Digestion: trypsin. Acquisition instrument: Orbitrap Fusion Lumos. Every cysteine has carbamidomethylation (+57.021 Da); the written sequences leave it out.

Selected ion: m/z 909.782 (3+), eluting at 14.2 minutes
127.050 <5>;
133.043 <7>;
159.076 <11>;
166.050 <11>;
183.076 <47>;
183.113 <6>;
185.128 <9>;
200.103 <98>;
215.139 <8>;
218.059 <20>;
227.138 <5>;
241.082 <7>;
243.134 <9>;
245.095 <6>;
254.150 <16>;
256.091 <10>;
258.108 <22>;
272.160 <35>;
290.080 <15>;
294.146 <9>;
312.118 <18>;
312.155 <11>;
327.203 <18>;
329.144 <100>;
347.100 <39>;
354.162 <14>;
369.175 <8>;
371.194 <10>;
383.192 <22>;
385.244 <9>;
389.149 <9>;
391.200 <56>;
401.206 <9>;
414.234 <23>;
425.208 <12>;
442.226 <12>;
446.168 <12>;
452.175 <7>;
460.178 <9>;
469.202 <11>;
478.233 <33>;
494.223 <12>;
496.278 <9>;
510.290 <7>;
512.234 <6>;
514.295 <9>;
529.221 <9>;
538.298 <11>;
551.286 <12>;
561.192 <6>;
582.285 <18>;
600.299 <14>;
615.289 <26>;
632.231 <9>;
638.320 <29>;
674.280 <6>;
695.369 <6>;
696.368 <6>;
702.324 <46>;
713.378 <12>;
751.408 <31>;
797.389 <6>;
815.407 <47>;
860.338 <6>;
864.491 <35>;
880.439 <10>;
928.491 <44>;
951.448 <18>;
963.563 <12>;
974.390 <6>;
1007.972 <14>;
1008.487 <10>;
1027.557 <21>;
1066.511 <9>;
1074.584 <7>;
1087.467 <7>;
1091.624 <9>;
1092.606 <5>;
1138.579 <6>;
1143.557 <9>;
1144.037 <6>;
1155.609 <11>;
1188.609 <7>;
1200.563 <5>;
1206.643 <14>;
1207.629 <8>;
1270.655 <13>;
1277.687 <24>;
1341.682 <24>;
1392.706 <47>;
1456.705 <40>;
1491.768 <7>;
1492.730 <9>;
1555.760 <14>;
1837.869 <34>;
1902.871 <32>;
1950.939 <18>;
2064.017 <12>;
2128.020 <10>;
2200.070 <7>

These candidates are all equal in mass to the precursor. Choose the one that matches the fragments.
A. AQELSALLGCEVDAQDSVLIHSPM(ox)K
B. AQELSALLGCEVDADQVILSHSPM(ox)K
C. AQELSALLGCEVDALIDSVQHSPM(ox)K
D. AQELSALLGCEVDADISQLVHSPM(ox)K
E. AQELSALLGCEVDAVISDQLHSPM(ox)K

B
Match counts for b and y ions: 18 for A, 22 for B, 17 for C, 18 for D and 17 for E.

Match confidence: 99%
Identified fragments:
133.043	imm. C(cam)
159.076	internal-SA
183.076	b2-NH3
185.128	internal-AL
200.103	b2
215.139	internal-EL-CO
218.059	internal-GC
243.134	internal-EL
245.095	internal-PM(ox)
254.150	internal-LSA-H2O
258.108	internal-QE
272.160	internal-LSA
290.080	internal-CE
294.146	y2
312.118	b3-NH3
327.203	y3-CH4SO
329.144	b3
347.100	internal-GCE
371.194	internal-QEL
385.244	internal-LSAL
389.149	internal-CEV
391.200	y3
414.234	a4
425.208	b4-NH3
442.226	b4
446.168	internal-GCEV
478.233	y4
512.234	b5-NH3
582.285	b6-H2O
600.299	b6
615.289	y5
638.320	y6-CH4SO
695.369	b7-H2O
702.324	y6
713.378	b7
751.408	y7-CH4SO
797.389	y7-H2O
815.407	y7
864.491	y8-CH4SO
928.491	y8
951.448	y17^2+
963.563	y9-CH4SO
1007.972	y18^2+
1027.557	y9
1091.624	y10-CH4SO
1138.579	y10-NH3
1143.557	y21^2+
1155.609	y10
1206.643	y11-CH4SO
1270.655	y11
1277.687	y12-CH4SO
1341.682	y12
1392.706	y13-CH4SO
1456.705	y13
1491.768	y14-CH4SO
1555.760	y14
1837.869	y17-CH4SO
2128.020	y19